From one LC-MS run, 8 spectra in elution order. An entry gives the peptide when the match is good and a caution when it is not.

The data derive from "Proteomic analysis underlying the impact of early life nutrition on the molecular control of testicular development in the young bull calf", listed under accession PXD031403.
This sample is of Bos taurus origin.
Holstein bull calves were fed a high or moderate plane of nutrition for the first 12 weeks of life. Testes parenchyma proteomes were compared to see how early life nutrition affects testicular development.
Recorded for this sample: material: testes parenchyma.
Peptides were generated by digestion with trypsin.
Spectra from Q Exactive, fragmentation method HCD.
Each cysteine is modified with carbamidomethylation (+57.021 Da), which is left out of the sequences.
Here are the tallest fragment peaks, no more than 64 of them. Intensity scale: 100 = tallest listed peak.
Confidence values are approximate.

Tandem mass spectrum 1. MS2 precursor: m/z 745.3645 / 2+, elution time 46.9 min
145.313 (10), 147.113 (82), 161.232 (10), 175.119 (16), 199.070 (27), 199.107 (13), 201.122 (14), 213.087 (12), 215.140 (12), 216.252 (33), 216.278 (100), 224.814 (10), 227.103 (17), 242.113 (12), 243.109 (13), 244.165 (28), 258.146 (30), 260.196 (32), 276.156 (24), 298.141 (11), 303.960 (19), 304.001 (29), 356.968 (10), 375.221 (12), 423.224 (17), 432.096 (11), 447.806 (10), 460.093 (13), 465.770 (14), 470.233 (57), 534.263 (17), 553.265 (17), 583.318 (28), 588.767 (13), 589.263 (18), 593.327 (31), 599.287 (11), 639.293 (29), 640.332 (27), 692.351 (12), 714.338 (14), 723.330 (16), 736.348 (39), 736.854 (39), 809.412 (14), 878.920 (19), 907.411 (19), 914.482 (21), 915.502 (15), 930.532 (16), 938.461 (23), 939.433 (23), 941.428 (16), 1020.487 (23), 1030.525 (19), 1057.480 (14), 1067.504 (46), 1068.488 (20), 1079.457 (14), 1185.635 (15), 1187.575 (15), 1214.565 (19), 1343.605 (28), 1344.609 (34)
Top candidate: RTPDLPEEEFEK - 99%
Fragment assignments:
147.113,y(1)+
470.233,b(4)+
1067.504,b(9)+
736.854,prec-NH3++
736.348,prec-H2O++
1344.609,b(11)+ 13C
258.146,y(2)-H2O+
1343.605,b(11)+
583.318,b(5)+
276.156,y(2)+
1020.487,y(8)+
938.461,b(8)+
1214.565,b(10)+
907.411,y(7)+
423.224,y(3)+
534.263,b(9)++
809.412,b(7)+
599.287,b(10)-NH3++

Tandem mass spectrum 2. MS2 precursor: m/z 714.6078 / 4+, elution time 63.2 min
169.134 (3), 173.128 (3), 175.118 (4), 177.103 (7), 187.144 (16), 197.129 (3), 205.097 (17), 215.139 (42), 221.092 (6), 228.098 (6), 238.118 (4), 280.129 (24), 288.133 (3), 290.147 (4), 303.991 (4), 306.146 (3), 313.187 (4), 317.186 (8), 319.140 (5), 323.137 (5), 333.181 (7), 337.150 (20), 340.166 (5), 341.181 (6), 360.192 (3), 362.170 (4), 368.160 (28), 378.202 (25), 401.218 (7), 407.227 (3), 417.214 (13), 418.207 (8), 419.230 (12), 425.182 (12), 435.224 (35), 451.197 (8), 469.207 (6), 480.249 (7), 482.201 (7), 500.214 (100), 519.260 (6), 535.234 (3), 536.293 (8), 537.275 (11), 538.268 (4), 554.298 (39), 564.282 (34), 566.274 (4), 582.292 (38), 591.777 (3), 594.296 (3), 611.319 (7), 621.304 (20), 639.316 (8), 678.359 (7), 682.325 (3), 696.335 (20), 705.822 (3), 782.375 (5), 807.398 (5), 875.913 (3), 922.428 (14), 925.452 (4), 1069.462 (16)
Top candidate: GLPVGSPPDSVVSPHHTSEDSELIAEAK - 60%
Fragment assignments:
782.375,y(22)+++
925.452,y(17)++
875.913,y(16)++

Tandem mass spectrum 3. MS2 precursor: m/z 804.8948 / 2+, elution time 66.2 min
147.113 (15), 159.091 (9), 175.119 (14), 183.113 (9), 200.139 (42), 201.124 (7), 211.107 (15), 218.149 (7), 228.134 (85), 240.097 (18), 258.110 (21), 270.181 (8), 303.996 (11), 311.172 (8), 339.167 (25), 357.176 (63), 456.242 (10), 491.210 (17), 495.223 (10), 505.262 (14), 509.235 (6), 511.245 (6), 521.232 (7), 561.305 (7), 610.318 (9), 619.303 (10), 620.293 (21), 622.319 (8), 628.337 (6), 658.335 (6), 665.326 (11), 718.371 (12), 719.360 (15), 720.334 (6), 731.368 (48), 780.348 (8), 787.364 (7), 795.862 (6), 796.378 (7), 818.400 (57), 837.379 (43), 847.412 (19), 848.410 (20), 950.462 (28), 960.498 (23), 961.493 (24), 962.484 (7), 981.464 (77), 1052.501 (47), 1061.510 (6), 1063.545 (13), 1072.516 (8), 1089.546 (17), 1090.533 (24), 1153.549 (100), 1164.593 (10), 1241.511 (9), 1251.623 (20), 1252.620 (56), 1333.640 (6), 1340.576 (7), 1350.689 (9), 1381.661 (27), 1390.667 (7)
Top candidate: NLEVTAYSPLGSSDR - 99%
Fragment assignments:
1153.549,y(11)+
228.134,b(2)+
981.464,y(9)+
357.176,b(3)+
818.400,y(8)+
1252.620,y(12)+
731.368,y(7)+
1052.501,y(10)+
200.139,a(2)+
1381.661,y(13)+
339.167,b(3)-H2O+
211.107,b(2)-NH3+
175.119,y(1)+
456.242,b(4)+
610.318,b(6)-H2O+
183.113,internal VT-H2O
521.232,y(5)+
796.378,prec-NH3++
201.124,internal VT

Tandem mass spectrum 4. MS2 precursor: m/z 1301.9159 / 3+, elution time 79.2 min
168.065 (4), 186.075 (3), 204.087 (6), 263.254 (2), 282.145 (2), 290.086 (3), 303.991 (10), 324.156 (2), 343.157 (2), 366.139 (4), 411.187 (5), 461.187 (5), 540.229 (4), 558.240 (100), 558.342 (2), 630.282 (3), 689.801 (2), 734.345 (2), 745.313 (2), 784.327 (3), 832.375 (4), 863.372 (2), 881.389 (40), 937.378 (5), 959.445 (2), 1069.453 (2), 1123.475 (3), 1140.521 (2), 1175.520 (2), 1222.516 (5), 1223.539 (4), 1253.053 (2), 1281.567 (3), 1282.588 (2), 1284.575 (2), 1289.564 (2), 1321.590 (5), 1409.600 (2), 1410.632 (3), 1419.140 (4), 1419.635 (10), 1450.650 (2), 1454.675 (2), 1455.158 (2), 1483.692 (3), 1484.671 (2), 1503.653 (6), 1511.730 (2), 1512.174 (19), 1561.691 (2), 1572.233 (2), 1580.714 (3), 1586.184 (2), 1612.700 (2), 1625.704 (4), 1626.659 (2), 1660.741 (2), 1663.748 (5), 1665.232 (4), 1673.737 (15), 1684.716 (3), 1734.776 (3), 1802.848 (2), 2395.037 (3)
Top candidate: ADPVHECQWVVENVANTDTLDTQREDPPEPPSEE - 90%
Fragment assignments:
558.240,y(5)+
881.389,y(8)+
1512.174,b(26)++
1673.737,b(29)++
1503.653,b(26)-NH3++
1321.590,b(11)+
461.187,y(4)+
1663.748,b(14)+
1222.516,b(10)+
937.378,b(8)+
411.187,internal EPPS
540.229,y(5)-H2O+
832.375,b(14)++
1665.232,b(29)-NH3++
1625.704,y(14)+
784.327,y(7)+
1281.567,y(11)+
1123.475,b(9)+
1734.776,b(15)+
324.156,internal PPE
1409.600,y(12)+
1450.650,b(12)+
1454.675,b(25)++
282.145,internal PPS
863.372,y(8)-H2O+

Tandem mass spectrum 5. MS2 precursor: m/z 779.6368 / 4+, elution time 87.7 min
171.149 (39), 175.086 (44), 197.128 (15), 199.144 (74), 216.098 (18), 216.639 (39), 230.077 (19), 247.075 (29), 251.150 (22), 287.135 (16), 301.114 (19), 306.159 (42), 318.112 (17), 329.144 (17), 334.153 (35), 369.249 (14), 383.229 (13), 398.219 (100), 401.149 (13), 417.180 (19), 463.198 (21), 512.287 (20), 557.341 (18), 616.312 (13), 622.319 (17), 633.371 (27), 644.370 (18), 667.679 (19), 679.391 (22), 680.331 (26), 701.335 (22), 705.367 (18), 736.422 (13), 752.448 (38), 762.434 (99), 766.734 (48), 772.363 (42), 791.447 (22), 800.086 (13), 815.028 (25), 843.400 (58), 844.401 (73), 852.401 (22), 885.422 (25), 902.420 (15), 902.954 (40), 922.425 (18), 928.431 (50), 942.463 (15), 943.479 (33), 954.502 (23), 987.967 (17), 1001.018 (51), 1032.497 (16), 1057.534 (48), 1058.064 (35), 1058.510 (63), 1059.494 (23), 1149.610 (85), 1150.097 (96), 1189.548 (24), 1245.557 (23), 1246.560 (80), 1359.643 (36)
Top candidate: MDATANDVPSPYEVRGFPTIYFSPANKK - 90%
Fragment assignments:
1149.610,y(20)++
843.400,b(16)-H2O++
766.734,y(20)+++
247.075,b(2)+
954.502,y(8)+
791.447,y(7)+
852.401,b(16)++
644.370,y(6)+
557.341,y(5)+
705.367,y(18)+++
318.112,b(3)+
401.149,b(4)-H2O+
Probably co-isolated: VVIGMDVAASEFYR (2+), giving b(2)+ 199.144, b(4)+ 369.249, y(6)+ 772.363, y(8)+ 942.463, y(11)+ 1245.557

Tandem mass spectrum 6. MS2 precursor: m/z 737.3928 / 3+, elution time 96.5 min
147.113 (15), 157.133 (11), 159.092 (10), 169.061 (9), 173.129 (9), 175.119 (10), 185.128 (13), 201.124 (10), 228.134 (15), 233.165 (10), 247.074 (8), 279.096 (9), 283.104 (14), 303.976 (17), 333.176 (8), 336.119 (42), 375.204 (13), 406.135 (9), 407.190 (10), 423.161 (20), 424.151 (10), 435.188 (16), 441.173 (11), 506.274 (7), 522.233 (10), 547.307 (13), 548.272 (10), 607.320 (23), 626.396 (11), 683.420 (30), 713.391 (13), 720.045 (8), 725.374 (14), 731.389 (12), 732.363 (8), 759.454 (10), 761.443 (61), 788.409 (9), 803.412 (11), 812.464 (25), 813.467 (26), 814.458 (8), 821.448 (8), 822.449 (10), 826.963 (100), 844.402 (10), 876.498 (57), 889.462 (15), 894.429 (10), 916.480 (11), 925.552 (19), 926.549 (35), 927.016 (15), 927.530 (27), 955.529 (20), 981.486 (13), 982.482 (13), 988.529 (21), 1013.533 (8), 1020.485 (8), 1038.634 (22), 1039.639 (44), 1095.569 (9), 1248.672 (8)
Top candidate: EGNGTVMGAEIRHVLVTLGEK - 90%
Fragment assignments:
826.963,y(15)++
761.443,y(14)++
876.498,y(16)++
955.529,y(18)++
927.016,y(17)++
147.113,y(1)+
283.104,b(3)-H2O+
547.307,y(5)+
731.389,prec-H2O+++
441.173,b(5)-H2O+
759.454,y(7)+
169.061,b(2)-H2O+
333.176,y(3)+
Probably co-isolated: DYGVLLEGPGLALR (2+), giving y(1)+ 175.119, b(2)+ 279.096, b(3)+ 336.119, b(4)+ 435.188, b(5)+ 548.272, y(6)+ 626.396, y(7)+ 683.420, y(8)+ 812.464, y(10)+ 1038.634

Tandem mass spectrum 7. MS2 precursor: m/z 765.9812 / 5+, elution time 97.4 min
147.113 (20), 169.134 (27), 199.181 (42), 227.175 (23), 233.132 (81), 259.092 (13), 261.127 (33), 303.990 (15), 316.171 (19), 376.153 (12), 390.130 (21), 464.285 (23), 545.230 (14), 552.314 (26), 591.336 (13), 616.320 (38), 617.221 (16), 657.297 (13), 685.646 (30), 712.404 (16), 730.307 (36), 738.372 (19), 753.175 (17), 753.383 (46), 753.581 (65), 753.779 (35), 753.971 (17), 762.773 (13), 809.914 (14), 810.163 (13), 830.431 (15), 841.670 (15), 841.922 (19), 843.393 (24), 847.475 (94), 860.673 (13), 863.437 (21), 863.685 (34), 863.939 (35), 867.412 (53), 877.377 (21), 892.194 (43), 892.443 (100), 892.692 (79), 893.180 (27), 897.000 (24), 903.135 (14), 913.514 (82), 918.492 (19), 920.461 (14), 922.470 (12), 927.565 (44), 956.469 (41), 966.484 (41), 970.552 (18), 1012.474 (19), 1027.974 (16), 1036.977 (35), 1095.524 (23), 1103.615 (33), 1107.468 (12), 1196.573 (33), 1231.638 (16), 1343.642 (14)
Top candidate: M(+15.99)LDSGADYLHLDVMDGHFVPNITFGHPVVESLRK - 60%
Fragment assignments:
847.475,y(15)++
233.132,a(2)+
927.565,y(8)+
261.127,b(2)+
552.314,y(10)-H2O++
897.000,y(16)++
464.285,y(8)++
147.113,y(1)+
970.552,y(17)++
1231.638,y(22)-NH3++
903.135,y(24)+++
376.153,b(3)+

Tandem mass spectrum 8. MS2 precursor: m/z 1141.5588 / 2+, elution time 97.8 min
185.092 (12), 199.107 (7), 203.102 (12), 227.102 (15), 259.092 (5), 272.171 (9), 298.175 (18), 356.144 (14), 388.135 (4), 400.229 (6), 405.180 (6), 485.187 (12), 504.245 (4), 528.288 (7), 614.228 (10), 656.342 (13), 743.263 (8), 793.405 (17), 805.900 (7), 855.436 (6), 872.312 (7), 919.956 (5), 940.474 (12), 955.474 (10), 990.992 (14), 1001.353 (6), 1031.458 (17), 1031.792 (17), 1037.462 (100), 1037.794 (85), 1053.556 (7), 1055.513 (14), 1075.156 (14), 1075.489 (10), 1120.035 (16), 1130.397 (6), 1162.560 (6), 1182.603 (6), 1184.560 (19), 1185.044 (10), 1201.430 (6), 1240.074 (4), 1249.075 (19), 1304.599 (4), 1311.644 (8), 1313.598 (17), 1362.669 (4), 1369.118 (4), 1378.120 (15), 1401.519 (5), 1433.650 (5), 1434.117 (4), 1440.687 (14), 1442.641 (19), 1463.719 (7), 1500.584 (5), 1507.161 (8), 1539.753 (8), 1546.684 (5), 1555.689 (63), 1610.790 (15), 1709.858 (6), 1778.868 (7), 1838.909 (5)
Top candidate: M(+15.99)SGLVTDVTSLTDSVQELENK - 90%
Fragment assignments:
1778.868,y(16)+
1463.719,y(13)+
405.180,b(4)+
1162.560,y(10)+
1362.669,y(12)+
504.245,b(5)+
Probably co-isolated: TTIPEEEEEEEEAAEVAVEEELFHQQGAPR (3+), giving b(2)+ 203.102, y(2)+ 272.171, y(4)+ 400.229, y(5)+ 528.288, y(6)+ 656.342, y(7)+ 793.405, y(8)+ 940.474, y(9)+ 1053.556, y(10)+ 1182.603, y(11)+ 1311.644, y(12)+ 1440.687, y(13)+ 1539.753, y(14)+ 1610.790, y(15)+ 1709.858, y(16)+ 1838.909